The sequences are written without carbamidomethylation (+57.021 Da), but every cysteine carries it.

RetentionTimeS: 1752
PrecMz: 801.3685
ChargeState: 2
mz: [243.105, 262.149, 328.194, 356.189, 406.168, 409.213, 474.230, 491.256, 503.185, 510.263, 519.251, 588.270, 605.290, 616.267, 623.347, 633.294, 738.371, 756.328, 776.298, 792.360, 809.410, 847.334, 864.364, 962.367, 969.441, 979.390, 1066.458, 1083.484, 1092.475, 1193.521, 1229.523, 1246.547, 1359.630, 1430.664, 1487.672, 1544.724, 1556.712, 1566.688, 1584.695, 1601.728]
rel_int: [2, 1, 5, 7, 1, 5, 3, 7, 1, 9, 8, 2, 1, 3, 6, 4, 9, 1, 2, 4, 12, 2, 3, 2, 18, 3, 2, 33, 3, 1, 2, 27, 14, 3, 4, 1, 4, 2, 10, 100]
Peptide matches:
1. GGGALYNCADLTFSR - 0.99
PTMs: only the fixed ones
Monoisotopic mass: 1600.7304 Da
Explained intensity: 92%
Backbone bonds with an ion: 13 of 14
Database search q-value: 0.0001
From protein: Copper acquisition factor BIM1-like domain-containing protein (PDIGIT_LOCUS4944, A0A9W4XNT1)
Specificity: one end was not made by the enzyme
Order taken from the database: S14-R15
Matched peaks: y2 = 262.149; y3 = 409.213; y4 = 510.263; y5 = 623.347; y6 = 738.371; y7 = 809.410; y8 = 969.441; y9 = 1083.484; y10 = 1246.547; y11 = 1359.630; y12 = 1430.664; y13 = 1487.672; y14 = 1544.724; b4 = 243.105; b5 = 356.189; b6 = 519.251; b7 = 633.294; b9 = 864.364; b10 = 979.390; b11 = 1092.475; b12 = 1193.521; y9-NH3 = 1066.458; y10-NH3 = 1229.523; b7-NH3 = 616.267; b8-NH3 = 776.298; b9-NH3 = 847.334; b10-NH3 = 962.367; a5 = 328.194; a6 = 491.256; prec-H2O(2+) = 792.360; prec = 1601.728

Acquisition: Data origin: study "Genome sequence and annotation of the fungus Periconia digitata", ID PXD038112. Source species: Periconia digitata. Sample conditions: strain: Y3 (CNCM I-4278); material: mycelium. Proteolysis was carried out with trypsin. Spectrometer: timsTOF Pro.